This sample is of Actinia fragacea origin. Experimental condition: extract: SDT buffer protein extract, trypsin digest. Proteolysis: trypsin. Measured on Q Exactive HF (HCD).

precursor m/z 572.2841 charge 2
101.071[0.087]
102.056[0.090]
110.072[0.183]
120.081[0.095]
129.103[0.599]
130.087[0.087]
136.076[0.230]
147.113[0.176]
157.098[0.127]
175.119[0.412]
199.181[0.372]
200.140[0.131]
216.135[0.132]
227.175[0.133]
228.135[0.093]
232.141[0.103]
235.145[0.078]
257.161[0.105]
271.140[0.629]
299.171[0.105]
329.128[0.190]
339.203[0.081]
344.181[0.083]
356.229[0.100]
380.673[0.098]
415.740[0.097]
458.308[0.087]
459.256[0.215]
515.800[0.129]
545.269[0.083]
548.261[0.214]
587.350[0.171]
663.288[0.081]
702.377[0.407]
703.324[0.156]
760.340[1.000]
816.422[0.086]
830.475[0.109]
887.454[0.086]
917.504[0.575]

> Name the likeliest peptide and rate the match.
VGNLPDNC[Carbamidomethyl]VR
Conf.: confident, 99%

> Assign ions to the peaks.
760.340 y6, 271.140 b3, 129.103 a2, 175.119 y1, 548.261 y4, 200.140 internal NL-CO, 157.098 b2, 257.161 y2-NH3, 380.673 y6²⁺, 228.135 internal NL, 663.288 y5

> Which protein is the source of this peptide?
RNA-binding protein lark-like isoform X1 (LOC116299349, A0A6P8I5L5, Actinia tenebrosa), residues 61 to 70.

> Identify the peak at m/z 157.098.
What appears at m/z 157.098 is b2, namely the first 2 residues (VG), charge 1+.

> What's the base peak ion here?
For m/z 760.340, the assignment is y6: the last 6 residues (PDNCVR), charge 1+.

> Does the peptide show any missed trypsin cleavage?
The peptide contains none.